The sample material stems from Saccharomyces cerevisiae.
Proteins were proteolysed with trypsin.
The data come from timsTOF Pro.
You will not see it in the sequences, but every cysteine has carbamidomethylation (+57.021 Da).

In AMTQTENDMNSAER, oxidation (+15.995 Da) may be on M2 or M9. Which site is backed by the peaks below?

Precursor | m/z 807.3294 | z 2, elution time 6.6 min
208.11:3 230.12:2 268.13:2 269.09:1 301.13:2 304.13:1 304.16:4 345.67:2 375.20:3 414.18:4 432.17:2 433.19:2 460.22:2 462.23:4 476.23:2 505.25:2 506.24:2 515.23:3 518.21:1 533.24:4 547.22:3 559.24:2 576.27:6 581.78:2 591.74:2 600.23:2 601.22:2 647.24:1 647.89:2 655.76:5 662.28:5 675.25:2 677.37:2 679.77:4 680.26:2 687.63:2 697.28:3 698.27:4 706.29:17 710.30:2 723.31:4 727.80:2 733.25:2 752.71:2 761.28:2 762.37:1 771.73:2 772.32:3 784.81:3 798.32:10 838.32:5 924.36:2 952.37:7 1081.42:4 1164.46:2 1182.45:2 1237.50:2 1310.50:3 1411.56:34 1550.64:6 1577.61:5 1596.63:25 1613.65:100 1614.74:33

Site assignment: M9 (AMTQTENDM[+15.9949]NSAER). Take y_12++ at 706.29, y_8+ at 952.37 and y_12+ at 1411.56: this evidence fits M9 and not M2.

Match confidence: 99%
Assigned peaks: b_3+ at 304.13 | y_2+ at 304.16 | y_3+ at 375.20 | b_4-H2O+ at 414.18 | y_4+ at 462.23 | a_5+ at 505.25 | b_5-H2O+ at 515.23 | b_5+ at 533.24 | y_5-NH3+ at 559.24 | y_5+ at 576.27 | y_10++ at 591.74 | y_11++ at 655.76 | b_6+ at 662.28 | y_12-H2O++ at 697.28 | y_12++ at 706.29 | y_6+ at 723.31 | precursor-H2O++ at 798.32 | y_7+ at 838.32 | y_8+ at 952.37 | y_9+ at 1081.42 | y_10-H2O+ at 1164.46 | y_10+ at 1182.45 | b_12+ at 1310.50 | y_12+ at 1411.56 | precursor+ at 1613.65